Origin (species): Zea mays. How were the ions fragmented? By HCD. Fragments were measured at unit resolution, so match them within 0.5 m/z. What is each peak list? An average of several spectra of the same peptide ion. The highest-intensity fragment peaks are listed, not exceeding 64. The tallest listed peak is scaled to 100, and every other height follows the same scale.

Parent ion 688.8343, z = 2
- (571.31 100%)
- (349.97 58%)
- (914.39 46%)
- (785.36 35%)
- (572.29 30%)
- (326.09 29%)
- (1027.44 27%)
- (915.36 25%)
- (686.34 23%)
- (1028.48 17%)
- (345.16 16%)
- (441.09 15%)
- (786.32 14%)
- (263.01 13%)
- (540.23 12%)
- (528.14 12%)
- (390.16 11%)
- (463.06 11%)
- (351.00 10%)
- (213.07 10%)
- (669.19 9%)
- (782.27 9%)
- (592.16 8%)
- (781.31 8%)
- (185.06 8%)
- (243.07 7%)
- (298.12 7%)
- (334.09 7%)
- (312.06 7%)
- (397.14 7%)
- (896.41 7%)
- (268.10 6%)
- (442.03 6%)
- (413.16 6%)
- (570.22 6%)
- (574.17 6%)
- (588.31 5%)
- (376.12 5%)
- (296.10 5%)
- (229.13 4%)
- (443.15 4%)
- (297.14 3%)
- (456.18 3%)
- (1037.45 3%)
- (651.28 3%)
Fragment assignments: 345.16 is y3 +VVK, 571.31 is y5 +PE, 686.34 is y6 +D, 785.36 is y7 +V, 914.39 is y8 +E, 1027.44 is y9 +L, 349.97 is b3 +SDM[Oxidation], 463.06 is b4 +L, 592.16 is b5 +E, 229.13 is y2-17, 456.18 is y4-18, 669.19 is y6-17, 896.41 is y8-18, 185.06 is b2-18, 574.17 is b5-18, 351.00 is b3 isotope, 572.29 is y5 isotope, 786.32 is y7 isotope, 915.36 is y8 isotope, 1028.48 is y9 isotope
Peptide matches:
1. SDM[Oxidation]LEVDPEVVK, probability 0.99
Chemical formula: C58H97N13O23S
Calculated mass: 1375.6541 Da
Cleavages seen: 6 of 11